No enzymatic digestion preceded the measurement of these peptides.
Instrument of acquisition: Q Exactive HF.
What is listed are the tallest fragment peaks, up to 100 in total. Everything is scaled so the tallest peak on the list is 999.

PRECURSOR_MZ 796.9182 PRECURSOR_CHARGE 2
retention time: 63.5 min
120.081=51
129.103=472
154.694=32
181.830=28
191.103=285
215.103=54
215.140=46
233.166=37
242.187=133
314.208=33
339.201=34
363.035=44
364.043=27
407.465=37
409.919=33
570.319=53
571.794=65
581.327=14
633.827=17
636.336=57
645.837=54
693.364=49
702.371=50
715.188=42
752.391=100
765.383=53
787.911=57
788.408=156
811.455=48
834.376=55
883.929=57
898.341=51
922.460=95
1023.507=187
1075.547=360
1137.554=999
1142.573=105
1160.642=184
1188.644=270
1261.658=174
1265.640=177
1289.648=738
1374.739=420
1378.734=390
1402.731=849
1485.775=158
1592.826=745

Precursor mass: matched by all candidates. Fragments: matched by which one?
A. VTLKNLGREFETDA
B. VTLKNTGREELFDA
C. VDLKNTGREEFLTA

The answer is C. Match counts for b and y ions: 2 for A, 2 for B and 13 for C.

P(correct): 0.99
Assignments: 120.08 [F immonium] | 191.10 [y2] | 215.10 [b2] | 215.14 [int(LT)] | 242.19 [int(LK)] | 570.32 [b5] | 571.79 [b10 2+] | 693.36 [b12-NH3 2+] | 752.39 [b13 2+] | 787.91 [p-H2O 2+] | 788.41 [p-NH3 2+] | 922.46 [y8] | 1023.51 [y9] | 1137.55 [y10] | 1142.57 [b10] | 1261.66 [a11] | 1265.64 [y11] | 1289.65 [b11] | 1374.74 [a12] | 1378.73 [y12] | 1402.73 [b12] | 1485.78 [b13-H2O] | 1592.83 [p]